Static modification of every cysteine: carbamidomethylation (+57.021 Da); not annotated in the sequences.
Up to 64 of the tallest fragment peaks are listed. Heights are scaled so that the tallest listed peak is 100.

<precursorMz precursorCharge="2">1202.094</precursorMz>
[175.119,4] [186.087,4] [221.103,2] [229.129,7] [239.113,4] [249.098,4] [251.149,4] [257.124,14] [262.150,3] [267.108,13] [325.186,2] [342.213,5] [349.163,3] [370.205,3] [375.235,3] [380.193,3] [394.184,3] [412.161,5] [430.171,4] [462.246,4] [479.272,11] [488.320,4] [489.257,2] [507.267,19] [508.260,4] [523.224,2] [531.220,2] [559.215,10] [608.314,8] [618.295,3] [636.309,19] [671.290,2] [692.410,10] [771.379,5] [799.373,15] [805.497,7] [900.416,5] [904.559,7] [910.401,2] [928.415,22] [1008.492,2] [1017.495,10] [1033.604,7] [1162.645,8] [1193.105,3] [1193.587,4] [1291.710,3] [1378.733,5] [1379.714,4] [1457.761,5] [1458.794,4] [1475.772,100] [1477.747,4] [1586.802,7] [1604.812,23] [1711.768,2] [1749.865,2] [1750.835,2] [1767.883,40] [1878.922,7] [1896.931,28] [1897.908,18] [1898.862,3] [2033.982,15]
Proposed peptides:
#1 GATAIHEYEPGEDEVLGFLLSR (highly likely)
PTMs: none
Monoisotopic mass: 2402.1754 Da
Share of listed intensity explained: 9%
Bond coverage: 8 of 21
Protein: ATP synthase gamma chain (atpG, N0BHB8)
Residues: 208-229
Measured neutral mass: 2402.173 Da
Assignments: 175.119 is y1, 262.150 is y2, 375.235 is y3, 488.320 is y4, 692.410 is y6, 805.497 is y7, 904.559 is y8, 1033.604 is y9, 1711.768 is b16, 1193.587 is p-NH3(2+)

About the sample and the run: Organism of origin: Hyphomicrobium sp. MC8b. Recorded for this sample: strain: MC8b; material: cells; medium: mineral minimal medium; time: exponential phase; genome: PRJEB40967. The protease used was trypsin. The spectra were recorded on Q Exactive HF.